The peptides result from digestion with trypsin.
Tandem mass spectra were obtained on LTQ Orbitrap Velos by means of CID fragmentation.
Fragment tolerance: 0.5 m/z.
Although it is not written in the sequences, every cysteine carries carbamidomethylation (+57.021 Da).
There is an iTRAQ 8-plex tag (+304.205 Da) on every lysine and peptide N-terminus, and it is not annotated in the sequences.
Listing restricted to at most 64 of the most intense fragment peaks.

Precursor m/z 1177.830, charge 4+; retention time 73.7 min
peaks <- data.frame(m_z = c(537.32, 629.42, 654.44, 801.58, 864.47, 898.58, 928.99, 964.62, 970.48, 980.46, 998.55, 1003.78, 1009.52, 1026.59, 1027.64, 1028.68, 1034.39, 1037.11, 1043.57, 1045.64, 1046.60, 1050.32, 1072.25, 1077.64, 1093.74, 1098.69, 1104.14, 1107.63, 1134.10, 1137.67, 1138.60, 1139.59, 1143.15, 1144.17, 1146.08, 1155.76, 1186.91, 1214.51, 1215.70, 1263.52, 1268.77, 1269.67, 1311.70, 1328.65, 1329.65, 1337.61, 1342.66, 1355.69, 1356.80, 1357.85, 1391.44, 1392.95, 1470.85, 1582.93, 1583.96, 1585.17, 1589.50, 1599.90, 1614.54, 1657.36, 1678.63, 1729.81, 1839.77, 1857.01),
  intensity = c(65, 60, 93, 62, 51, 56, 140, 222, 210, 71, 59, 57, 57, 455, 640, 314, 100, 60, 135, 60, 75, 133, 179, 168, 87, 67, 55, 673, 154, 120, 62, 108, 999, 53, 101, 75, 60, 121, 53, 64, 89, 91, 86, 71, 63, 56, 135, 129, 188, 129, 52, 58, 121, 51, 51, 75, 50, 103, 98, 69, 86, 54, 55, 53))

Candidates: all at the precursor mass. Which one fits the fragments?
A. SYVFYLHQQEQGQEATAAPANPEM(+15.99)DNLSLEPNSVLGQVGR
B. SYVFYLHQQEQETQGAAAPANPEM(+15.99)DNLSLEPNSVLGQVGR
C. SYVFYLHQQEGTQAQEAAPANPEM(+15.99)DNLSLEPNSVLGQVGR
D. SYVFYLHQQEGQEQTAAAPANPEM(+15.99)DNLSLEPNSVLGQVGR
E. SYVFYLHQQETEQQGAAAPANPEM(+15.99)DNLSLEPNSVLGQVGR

B, that is, SYVFYLHQQEQETQGAAAPANPEM(+15.99)DNLSLEPNSVLGQVGR. The counts of b and y ions that match are 17 for A, 22 for B, 16 for C, 17 for D and 19 for E.

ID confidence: near certain
Ion assignments: 537.32 (b2-H2O), 629.42 (y6), 654.44 (b3), 801.58 (b4), 864.47 (b11^2), 928.99 (b12^2), 964.62 (b5), 1009.52 (y10-NH3), 1026.59 (y10), 1043.57 (b14^2), 1072.25 (b15^2), 1077.64 (b6), 1107.63 (b16^2), 1137.67 (y11-H2O), 1143.15 (b17^2), 1155.76 (y11), 1214.51 (b7), 1215.70 (b7 M+1), 1268.77 (y12), 1337.61 (y13-H2O), 1342.66 (b8), 1355.69 (y13), 1470.85 (b9), 1582.93 (y15), 1583.96 (y15 M+1), 1599.90 (b10), 1857.01 (b12)